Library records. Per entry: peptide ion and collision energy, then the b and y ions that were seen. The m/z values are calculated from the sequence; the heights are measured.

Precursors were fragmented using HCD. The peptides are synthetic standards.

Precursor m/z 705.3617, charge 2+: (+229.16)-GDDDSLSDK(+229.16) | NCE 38
287.19, int 6 <b1>;
376.28, int 100 <y1>;
402.22, int 27 <b2>;
491.30, int 13 <y2>;
517.25, int 43 <b3>;
578.33, int 17 <y3>;
632.27, int 60 <b4>;
719.30, int 14 <b5>;
778.45, int 32 <y5>;
832.39, int 11 <b6>;
893.48, int 21 <y6>;
919.42, int 6 <b7>;
1008.50, int 7 <y7>;
1034.45, int 36 <b8>;
1123.53, int 5 <y8>

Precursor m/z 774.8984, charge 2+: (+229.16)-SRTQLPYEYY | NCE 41
182.08, int 34 <y1>;
317.20, int 9 <b1>;
345.14, int 19 <y2>;
408.25, int 33 <b5^2>;
456.78, int 100 <b6^2>;
473.30, int 14 <b2>;
538.31, int 45 <b7^2>;
574.35, int 38 <b3>;
602.83, int 43 <b8^2>;
702.41, int 52 <b4>;
734.30, int 3 <y5>;
815.49, int 36 <b5>;
1075.61, int 17 <b7>;
1204.65, int 19 <b8>;
1232.59, int 2 <y9>

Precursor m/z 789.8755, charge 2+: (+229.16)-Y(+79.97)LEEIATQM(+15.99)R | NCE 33
175.12, int 86 <y1>;
322.15, int 6 <y2>;
450.21, int 8 <y3>;
473.20, int 63 <b1>;
551.26, int 12 <y4>;
586.28, int 22 <b2>;
622.30, int 23 <y5>;
715.33, int 100 <b3>;
735.38, int 26 <y6>;
844.37, int 87 <b4>;
864.42, int 11 <y7>;
957.45, int 65 <b5>;
1028.49, int 46 <b6>;
1106.55, int 8 <y9>;
1129.54, int 11 <b7>;
1257.60, int 9 <b8>;
1404.63, int 11 <b9>

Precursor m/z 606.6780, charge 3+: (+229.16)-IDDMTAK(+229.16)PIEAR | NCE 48
175.12, int 74 <y1>;
246.16, int 100 <y2>;
343.25, int 17 <b1>;
375.20, int 6 <y3>;
458.28, int 28 <b2>;
488.28, int 3 <y4>;
507.32, int 1 <y7^2>;
573.31, int 69 <b3>;
585.34, int 26 <y5>;
617.35, int 10 <b7^2>;
623.36, int 3 <y9^2>;
680.88, int 1 <y10^2>;
704.35, int 13 <b4>;
805.40, int 12 <b5>;
876.43, int 8 <b6>;
942.59, int 2 <y6>;
1013.63, int 2 <y7>;
1114.68, int 1 <y8>

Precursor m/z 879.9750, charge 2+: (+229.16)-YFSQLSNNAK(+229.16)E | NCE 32
393.23, int 93 <b1>;
505.32, int 46 <y2>;
540.30, int 60 <b2>;
576.36, int 40 <y3>;
627.33, int 40 <b3>;
690.40, int 37 <y4>;
755.39, int 85 <b4>;
804.44, int 36 <y5>;
806.45, int 80 <b10^2>;
868.48, int 72 <b5>;
891.47, int 100 <y6>;
955.51, int 28 <b6>;
1004.56, int 56 <y7>;
1069.55, int 22 <b7>;
1132.62, int 27 <y8>;
1183.59, int 27 <b8>;
1219.65, int 58 <y9>;
1254.63, int 24 <b9>;
1366.72, int 56 <y10>